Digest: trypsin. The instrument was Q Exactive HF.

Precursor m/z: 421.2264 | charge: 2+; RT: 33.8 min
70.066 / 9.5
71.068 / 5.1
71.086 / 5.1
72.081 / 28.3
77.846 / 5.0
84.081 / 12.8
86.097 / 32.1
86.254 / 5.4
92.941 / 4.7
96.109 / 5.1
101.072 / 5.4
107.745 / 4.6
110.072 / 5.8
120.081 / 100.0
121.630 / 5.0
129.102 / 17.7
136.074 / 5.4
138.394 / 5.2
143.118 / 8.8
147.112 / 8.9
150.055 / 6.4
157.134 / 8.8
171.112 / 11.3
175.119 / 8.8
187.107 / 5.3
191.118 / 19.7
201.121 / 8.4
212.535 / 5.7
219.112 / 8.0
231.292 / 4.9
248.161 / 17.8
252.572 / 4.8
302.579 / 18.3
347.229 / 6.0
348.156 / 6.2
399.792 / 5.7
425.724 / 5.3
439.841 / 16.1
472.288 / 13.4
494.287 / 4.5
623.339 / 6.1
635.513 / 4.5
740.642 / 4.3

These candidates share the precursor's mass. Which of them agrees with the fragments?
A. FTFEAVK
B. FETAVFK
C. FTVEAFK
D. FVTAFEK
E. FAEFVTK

Answer: E

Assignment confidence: secure
Peak assignments: 147.112: y1, 248.161: y2, 347.229: y3, 623.339: y5, 219.112: b2, 348.156: b3, 129.102: y1-18, 191.118: a2, 201.121: int. VT, 72.081: imm. V, 84.081: imm. K-17, 120.081: imm. F